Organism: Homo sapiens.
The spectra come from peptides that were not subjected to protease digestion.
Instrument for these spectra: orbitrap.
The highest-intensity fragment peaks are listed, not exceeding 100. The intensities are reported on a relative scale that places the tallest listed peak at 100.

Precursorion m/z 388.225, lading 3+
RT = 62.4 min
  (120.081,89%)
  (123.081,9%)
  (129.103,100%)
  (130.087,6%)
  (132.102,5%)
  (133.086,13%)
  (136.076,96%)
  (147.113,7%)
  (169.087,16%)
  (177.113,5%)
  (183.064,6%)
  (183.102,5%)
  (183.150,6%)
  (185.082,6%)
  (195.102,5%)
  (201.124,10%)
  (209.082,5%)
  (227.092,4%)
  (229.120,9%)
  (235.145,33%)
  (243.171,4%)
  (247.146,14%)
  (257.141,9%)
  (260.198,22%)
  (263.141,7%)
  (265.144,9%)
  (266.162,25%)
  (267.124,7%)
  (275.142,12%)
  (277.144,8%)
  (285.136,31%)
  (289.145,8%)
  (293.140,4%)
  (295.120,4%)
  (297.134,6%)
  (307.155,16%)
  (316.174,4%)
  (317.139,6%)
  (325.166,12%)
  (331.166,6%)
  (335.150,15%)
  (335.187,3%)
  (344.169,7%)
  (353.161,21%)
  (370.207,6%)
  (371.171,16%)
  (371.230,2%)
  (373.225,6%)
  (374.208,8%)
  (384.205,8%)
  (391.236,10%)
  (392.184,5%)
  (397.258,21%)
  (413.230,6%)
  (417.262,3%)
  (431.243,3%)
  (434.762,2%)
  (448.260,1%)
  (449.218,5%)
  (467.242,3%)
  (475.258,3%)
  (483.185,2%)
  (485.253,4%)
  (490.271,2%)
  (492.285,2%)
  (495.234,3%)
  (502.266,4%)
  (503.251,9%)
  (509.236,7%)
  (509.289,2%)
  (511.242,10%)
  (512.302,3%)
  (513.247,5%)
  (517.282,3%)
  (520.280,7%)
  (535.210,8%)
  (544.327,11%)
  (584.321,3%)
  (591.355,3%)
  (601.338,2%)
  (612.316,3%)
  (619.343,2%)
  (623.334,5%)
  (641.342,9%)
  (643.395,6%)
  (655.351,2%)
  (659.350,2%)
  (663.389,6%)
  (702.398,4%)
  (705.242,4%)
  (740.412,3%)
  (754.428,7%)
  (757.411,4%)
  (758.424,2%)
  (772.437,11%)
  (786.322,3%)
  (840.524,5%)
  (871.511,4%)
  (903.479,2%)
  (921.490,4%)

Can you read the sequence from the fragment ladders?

The precursor at m/z 388.225, charge 3+, has a neutral mass of 1161.653 Da.

y series, read from the C-terminus, beginning at water plus a proton (19.018):
y1 132.102: +113.084 = L/I
y2 260.198: +128.096 = K
y3 397.258: +137.060 = H
y4 544.327: +147.069 = F
y5 643.395: +99.068 = V
y6 772.437: +129.042 = E
y7 871.511: +99.074 = V
MH+ - last y ion: 291.15 = tentatively K + Y, order unknown

b fragments, read from the N-terminus, starting with one proton (1.007):
b 391.236: +390.229 = a gap of unknown composition
b 520.280: +129.044 = E
b 619.343: +99.063 = V
b 903.479: +284.136 = tentatively F + H, order unknown
From the last b ion to the whole peptide (MH+ - H2O): 241.17 = tentatively K + L/I, order unknown

Result: [gap 291.15]VEVFHKL, incomplete where a mass is shown. Leu and Ile weigh the same, so both are written L.

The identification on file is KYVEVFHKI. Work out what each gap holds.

The gap of 291.15 is KY, calculated 291.158.
Its calculated mass is 1161.655 Da, and the precursor gives 1161.653.

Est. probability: 99%
Annotation:
m/z 120.081: imm(F)
m/z 132.102: y1
m/z 136.076: imm(Y)
m/z 243.171: y2-NH3
m/z 260.198: y2
m/z 275.142: b2-NH3
m/z 373.225: b3-H2O
m/z 374.208: b3-NH3
m/z 384.205: int(VFH)
m/z 391.236: b3
m/z 392.184: int(YVE)
m/z 397.258: y3
m/z 413.230: int(FHK)
m/z 475.258: int(VEVF)
m/z 492.285: a4
m/z 502.266: b4-H2O
m/z 503.251: b4-NH3
m/z 512.302: int(VFHK)
m/z 513.247: int(EVFH)
m/z 520.280: b4
m/z 544.327: y4
m/z 591.355: a5
m/z 601.338: b5-H2O
m/z 619.343: b5
m/z 643.395: y5
m/z 754.428: y6-H2O
m/z 772.437: y6
m/z 871.511: y7
m/z 903.479: b7